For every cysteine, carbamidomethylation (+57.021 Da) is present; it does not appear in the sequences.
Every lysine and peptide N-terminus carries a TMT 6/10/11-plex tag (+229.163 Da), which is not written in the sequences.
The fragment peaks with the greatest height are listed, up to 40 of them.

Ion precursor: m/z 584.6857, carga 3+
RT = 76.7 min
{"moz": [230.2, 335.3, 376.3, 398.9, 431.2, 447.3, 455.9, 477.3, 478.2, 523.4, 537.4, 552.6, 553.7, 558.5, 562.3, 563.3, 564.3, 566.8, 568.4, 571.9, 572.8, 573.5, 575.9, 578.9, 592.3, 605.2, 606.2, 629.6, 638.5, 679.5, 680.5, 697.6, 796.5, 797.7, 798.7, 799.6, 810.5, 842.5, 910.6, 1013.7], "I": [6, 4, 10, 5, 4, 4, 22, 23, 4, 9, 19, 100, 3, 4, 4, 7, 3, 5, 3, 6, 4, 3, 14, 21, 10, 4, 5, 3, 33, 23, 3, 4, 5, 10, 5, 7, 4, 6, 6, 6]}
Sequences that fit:
1) RLVVVNYSDTK | very high, 99%
Elemental formula: C73[13C]8H136N18[15N]2O22 | Error: +0.3 ppm | Bond coverage: 7 of 10 | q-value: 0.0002 | Species: Paratrimastix pyriformis | Measured neutral mass: 1751.035 Da
Fragment matches:
- b9^2, 638.5
- y4 or b4-H2O, 679.5
- y2, 477.3
- b6^2, 455.9
- parent-H2O^3, 578.9
- b7^2, 537.4
- y3, 592.3
- y1, 376.3
- b8-H2O^2, 571.9
- y5, 842.5
- b6, 910.6
- b5^2, 398.9
- b5, 796.5
- b4, 697.6
- y2 isotope, 478.2

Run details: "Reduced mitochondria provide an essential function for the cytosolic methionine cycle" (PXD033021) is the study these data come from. Organism: Paratrimastix pyriformis. Peptides were produced with trypsin as the protease. Peptides were fragmented with CID and the spectra were recorded on Orbitrap Fusion. MS2 resolution: low (0.5 m/z tolerance).